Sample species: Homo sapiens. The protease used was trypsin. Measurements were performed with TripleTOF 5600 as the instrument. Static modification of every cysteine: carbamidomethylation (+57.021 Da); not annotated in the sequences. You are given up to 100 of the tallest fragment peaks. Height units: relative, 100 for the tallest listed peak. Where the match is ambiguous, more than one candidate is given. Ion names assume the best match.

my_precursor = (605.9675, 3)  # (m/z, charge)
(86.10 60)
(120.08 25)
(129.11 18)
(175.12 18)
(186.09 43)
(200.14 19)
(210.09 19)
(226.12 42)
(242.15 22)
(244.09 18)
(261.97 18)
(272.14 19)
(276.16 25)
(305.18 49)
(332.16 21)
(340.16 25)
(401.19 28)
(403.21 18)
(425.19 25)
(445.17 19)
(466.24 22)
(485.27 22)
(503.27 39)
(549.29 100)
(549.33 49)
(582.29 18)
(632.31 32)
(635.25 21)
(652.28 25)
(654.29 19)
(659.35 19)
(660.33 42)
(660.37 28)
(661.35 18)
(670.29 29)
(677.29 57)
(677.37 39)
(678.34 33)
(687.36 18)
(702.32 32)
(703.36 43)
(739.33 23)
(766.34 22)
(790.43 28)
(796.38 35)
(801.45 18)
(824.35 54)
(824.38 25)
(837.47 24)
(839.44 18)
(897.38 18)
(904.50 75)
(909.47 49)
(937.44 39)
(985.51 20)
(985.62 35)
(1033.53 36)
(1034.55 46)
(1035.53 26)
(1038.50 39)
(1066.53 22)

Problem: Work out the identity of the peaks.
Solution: 305.18 y3, 549.29 y5, 677.37 y6, 790.43 y7, 904.50 y8, 1033.53 y9, 186.09 b2, 445.17 b5, 670.29 b7, 200.14 y2-H2O, 659.35 y6-H2O, 660.33 y6-NH3, 652.28 b7-H2O, 766.34 b8-NH3, 86.10 L/I immonium, 120.08 F immonium

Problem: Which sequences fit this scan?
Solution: GQDGSPQIENIQPFSAK
Match confidence: high, 99%